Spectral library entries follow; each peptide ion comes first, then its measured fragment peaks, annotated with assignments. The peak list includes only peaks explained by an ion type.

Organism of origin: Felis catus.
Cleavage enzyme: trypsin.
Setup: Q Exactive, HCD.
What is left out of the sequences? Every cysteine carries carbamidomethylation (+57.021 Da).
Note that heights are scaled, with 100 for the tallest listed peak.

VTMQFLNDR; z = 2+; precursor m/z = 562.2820
[101.071, 17] "imm(Q)"; [104.053, 52] "imm(M)"; [120.081, 46] "imm(F)"; [158.092, 4] "y1-NH3+"; [173.128, 57] "a2+"; [175.119, 60] "y1+"; [183.113, 24] "b2-H2O+"; [201.123, 43] "b2+"; [205.101, 22] "int. TM-CO"; [228.134, 4] "int. LN";
[233.095, 11] "int. TM"; [260.106, 30] "int. MQ"; [276.134, 8] "int. QF"; [290.145, 8] "y2+"; [314.153, 13] "b3-H2O+"; [361.153, 7] "int. TMQ"; [387.163, 6] "y3-NH3+"; [387.698, 14] "y6-H2O++"; [396.702, 4] "y6++"; [404.189, 25] "y3+";
[407.177, 7] "int. MQF"; [517.273, 39] "y4+"; [664.341, 100] "y5+"; [774.390, 9] "y6-H2O+"; [775.375, 26] "y6-NH3+"; [792.399, 60] "y6+"; [923.440, 63] "y7+"; [1024.487, 23] "y8+"
P(correct): 99%

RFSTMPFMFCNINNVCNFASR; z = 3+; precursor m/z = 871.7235
[104.053, 28] "imm(M)"; [120.081, 100] "imm(F)"; [133.043, 40] "imm(C(cam))"; [175.119, 29] "y1+"; [200.139, 11] "int. NI-CO"; [228.135, 9] "int. NI"; [229.095, 6] "int. NN"; [245.128, 19] "y2-NH3+"; [262.151, 29] "y2+"; [275.080, 25] "int. CN";
[308.108, 14] "int. FC"; [333.188, 31] "y3+"; [360.679, 6] "b6++"; [422.149, 14] "int. FCN"; [480.259, 18] "y4+"; [492.258, 5] "b4+"; [499.734, 13] "b8++"; [594.297, 24] "y5+"; [623.297, 93] "b5+"; [737.300, 6] "y6-NH3+";
[754.331, 88] "y6+"; [839.425, 6] "a7+"; [853.397, 34] "y7+"; [867.420, 62] "b7+"; [967.442, 36] "y8+"; [970.459, 23] "a8+"; [998.461, 68] "b8+"; [1064.454, 16] "y9-NH3+"; [1081.486, 87] "y9+"; [1117.527, 17] "a9+";
[1145.527, 29] "b9+"; [1194.568, 13] "y10+"; [1305.561, 11] "b10+"; [1308.604, 15] "y11+"; [1419.593, 17] "b11+"
P(correct): 99%

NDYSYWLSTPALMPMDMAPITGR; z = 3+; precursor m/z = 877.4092
[104.053, 17] "imm(M)"; [136.076, 28] "imm(Y)"; [159.091, 9] "imm(W)"; [169.097, 9] "int. PA"; [175.118, 18] "y1+"; [230.078, 5] "b2+"; [282.181, 21] "int. PAL"; [333.186, 5] "y3+"; [344.127, 31] "int. PMD"; [462.161, 6] "b4-H2O+";
[543.324, 56] "y5+"; [544.765, 21] "y10++"; [546.202, 5] "int. PMDMA"; [614.355, 19] "y6+"; [626.205, 6] "b5-NH3+"; [745.397, 23] "y7+"; [829.313, 6] "b6+"; [860.426, 25] "y8+"; [942.405, 6] "b7+"; [1088.521, 100] "y10+";
[1112.449, 7] "b9-H2O+"; [1219.557, 7] "y11+"
P(correct): 99%

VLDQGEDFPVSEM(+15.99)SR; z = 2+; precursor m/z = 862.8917
[120.081, 15] "imm(F)"; [175.119, 21] "y1+"; [185.165, 56] "a2+"; [213.160, 35] "b2+"; [301.115, 17] "int. DQG"; [328.188, 15] "b3+"; [357.176, 8] "int. LDQ"; [409.184, 11] "y3+"; [538.231, 11] "y4+"; [625.264, 39] "y5+";
[757.387, 50] "y7-CH4SO+"; [821.382, 100] "y7+"; [853.899, 8] "prec-H2O++"; [904.455, 20] "y8-CH4SO+"; [968.450, 32] "y8+"; [1019.477, 15] "y9-CH4SO+"; [1083.475, 28] "y9+"; [1148.520, 9] "y10-CH4SO+"; [1205.542, 17] "y11-CH4SO+"; [1269.533, 22] "y11+"
P(correct): 99%

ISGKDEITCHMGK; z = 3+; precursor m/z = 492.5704
[110.072, 43] "imm(H)"; [129.102, 100] "y1-H2O+"; [130.086, 18] "y1-NH3+"; [133.043, 12] "imm(C(cam))"; [147.112, 21] "y1+"; [173.128, 72] "a2+"; [183.113, 5] "b2-H2O+"; [186.124, 23] "y2-H2O+"; [201.123, 40] "b2+"; [204.134, 20] "y2+";
[335.175, 19] "y3+"; [388.182, 13] "int. SGKD"; [454.876, 11] "y12+++"; [472.233, 14] "y4+"; [630.304, 29] "b6+"; [632.262, 17] "y5+"; [638.294, 15] "y11++"; [672.806, 5] "y12-H2O++"; [673.302, 10] "y12-NH3++"; [681.810, 53] "y12++";
[733.312, 31] "y6+"; [975.432, 11] "y8+"; [1090.458, 24] "y9+"
P(correct): 99%